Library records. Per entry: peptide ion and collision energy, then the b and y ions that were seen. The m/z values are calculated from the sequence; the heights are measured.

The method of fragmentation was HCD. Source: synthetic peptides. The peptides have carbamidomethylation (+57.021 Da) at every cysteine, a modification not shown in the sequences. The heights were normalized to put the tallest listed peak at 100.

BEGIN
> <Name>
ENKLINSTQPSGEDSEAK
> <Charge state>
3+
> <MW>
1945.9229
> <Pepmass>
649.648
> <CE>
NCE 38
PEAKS
147.1128 : 23.0 "y1"
218.1499 : 43.0 "y2"
244.0928 : 7.0 "b2"
347.1925 : 9.0 "y3"
372.1878 : 10.0 "b3"
434.2245 : 42.0 "y4"
460.2038 : 15.0 "y9++"
485.2718 : 29.0 "b4"
549.2515 : 26.0 "y5"
598.3559 : 13.0 "b5"
678.2941 : 6.0 "y6"
712.3988 : 5.0 "b6"
735.3156 : 35.0 "y7"
799.4308 : 3.0 "b7"
822.3476 : 53.0 "y8"
852.4260 : 2.0 "y16++"
900.4785 : 3.0 "b8"
919.4003 : 100.0 "y9"
END

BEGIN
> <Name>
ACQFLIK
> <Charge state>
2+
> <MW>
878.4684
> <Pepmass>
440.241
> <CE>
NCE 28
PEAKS
147.1128 : 48.0 "y1"
232.0750 : 49.0 "b2"
260.1969 : 33.0 "y2"
360.1336 : 10.0 "b3"
373.2809 : 17.0 "y3"
404.7229 : 70.0 "y6++"
507.2020 : 11.0 "b4"
520.3494 : 35.0 "y4"
620.2861 : 9.0 "b5"
648.4079 : 100.0 "y5"
733.3702 : 2.0 "b6"
808.4386 : 32.0 "y6"
END

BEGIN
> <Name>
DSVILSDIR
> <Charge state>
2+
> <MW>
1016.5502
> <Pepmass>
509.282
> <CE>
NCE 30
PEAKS
175.1190 : 7.0 "y1"
203.0663 : 14.0 "b2"
288.2030 : 63.0 "y2"
302.1347 : 33.0 "b3"
358.7187 : 2.0 "y6++"
403.2299 : 6.0 "y3"
415.2187 : 11.0 "b4"
490.2620 : 38.0 "y4"
603.3461 : 100.0 "y5"
716.4301 : 96.0 "y6"
815.4985 : 13.0 "y7"
END